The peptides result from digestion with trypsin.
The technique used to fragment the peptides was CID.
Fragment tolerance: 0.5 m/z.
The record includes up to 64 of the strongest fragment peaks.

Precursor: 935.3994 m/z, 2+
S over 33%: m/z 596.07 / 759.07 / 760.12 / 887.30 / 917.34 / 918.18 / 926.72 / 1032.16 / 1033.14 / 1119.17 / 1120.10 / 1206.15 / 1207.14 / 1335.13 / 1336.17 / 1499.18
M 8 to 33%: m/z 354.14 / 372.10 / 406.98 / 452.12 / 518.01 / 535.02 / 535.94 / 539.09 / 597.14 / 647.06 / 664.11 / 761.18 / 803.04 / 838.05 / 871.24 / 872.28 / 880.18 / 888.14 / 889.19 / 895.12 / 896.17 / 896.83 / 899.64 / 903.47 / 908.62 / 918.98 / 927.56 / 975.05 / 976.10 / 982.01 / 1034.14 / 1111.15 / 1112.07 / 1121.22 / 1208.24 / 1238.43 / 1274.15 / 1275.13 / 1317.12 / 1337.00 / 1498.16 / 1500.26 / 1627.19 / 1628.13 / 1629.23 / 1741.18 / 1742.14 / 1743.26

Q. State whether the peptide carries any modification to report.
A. None to report.

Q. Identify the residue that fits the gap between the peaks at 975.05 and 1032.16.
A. The step is 57.11; glycine (G) has residue mass 57.02 and matches it.

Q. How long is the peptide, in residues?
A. It contains 17 residues.

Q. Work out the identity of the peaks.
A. 1206.15 y12, 759.07 y7, 1207.14 y12 13C, 596.07 y6, 1032.16 y10, 1335.13 y13, 1336.17 y13 13C, 1119.17 y11, 1033.14 y10 13C, 1120.10 y11 13C, 760.12 y7 13C, 1111.15 b10, 888.14 y8, 871.24 y16++, 664.11 b5, 597.14 y6 13C, 895.12 b8, 539.09 y5, 889.19 y8 13C, 975.05 y9, 647.06 b5-NH3, 1112.07 b10 13C, 838.05 b7, 518.01 b4-NH3, 452.12 y4, 976.10 y9 13C, 535.02 b4, 896.17 b8 13C, 982.01 b9, 1274.15 b11

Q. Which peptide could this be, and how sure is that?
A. KNEYESSGSEYGSGYGR (confidence 99%)